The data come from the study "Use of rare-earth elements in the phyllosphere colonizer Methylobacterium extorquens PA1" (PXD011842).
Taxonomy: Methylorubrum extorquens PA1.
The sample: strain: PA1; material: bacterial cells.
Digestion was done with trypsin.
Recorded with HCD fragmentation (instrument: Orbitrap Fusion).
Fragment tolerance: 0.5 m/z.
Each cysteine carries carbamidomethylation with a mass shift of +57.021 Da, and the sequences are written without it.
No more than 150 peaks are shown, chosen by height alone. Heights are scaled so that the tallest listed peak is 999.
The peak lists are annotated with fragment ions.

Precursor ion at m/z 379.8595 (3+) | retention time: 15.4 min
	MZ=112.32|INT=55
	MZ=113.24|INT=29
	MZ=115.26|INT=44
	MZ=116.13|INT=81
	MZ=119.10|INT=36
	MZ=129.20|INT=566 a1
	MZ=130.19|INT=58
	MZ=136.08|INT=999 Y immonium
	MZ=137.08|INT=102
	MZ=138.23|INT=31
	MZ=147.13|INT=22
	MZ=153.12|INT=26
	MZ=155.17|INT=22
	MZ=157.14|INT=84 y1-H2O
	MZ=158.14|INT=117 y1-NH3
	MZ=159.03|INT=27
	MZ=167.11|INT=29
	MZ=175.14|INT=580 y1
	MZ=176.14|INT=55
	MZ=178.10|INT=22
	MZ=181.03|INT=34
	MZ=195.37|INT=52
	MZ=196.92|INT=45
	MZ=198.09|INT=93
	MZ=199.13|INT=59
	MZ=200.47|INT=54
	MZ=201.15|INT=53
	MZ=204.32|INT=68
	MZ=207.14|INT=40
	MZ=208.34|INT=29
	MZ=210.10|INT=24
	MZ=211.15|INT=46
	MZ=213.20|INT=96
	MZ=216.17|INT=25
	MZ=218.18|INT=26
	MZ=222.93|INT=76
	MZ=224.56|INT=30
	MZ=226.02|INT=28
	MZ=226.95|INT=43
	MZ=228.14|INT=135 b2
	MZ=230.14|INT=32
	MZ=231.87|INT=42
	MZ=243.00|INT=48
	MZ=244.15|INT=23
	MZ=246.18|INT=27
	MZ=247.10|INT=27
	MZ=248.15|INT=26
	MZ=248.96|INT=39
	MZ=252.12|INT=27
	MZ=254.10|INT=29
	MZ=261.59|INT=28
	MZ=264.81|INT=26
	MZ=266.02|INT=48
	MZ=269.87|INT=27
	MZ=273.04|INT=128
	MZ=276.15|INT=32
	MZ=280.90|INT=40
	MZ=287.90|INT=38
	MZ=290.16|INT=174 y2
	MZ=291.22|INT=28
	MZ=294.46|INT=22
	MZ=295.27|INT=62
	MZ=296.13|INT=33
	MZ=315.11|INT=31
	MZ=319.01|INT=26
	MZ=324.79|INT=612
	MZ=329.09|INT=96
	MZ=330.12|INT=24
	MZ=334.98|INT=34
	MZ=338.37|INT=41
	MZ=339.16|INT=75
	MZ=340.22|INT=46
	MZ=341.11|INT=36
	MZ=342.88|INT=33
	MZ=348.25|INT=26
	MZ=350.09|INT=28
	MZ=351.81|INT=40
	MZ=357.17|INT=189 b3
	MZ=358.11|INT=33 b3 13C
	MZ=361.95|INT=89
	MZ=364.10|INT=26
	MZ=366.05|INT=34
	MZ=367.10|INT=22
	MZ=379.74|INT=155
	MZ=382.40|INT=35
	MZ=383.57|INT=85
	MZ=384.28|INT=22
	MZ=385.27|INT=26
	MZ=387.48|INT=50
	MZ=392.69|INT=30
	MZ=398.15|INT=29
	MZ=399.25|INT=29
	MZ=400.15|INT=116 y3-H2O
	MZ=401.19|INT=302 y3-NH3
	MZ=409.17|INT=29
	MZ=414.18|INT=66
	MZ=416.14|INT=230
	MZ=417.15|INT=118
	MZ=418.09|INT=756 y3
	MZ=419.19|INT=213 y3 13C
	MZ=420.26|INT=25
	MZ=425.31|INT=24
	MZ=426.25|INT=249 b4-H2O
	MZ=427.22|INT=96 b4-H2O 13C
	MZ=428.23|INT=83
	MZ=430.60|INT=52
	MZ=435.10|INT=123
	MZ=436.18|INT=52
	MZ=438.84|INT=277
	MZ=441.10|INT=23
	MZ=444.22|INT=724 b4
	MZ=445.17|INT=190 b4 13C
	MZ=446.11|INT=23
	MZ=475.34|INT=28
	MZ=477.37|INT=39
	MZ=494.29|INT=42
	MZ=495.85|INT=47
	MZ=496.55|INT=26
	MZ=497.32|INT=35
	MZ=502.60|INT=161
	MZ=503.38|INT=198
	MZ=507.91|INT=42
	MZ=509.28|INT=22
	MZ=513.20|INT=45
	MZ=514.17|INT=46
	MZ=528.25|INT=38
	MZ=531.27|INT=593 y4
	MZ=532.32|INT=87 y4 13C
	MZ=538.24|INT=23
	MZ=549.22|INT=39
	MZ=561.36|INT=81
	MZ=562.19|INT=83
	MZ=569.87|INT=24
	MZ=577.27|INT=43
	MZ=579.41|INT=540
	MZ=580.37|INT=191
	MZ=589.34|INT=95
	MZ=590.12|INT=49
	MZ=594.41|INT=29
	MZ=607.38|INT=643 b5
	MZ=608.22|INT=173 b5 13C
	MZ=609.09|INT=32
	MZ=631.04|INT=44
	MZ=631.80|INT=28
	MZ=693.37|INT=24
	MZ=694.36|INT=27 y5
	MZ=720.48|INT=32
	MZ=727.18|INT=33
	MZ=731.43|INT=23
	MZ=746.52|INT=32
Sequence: RAESYLQDR (confidence 99%)
Monoisotopic mass: 1136.5574 Da; Precursor mass error: -0.7 ppm; Matched intensity: 48%; Organism: Methylorubrum extorquens; Measured neutral mass: 1136.557 Da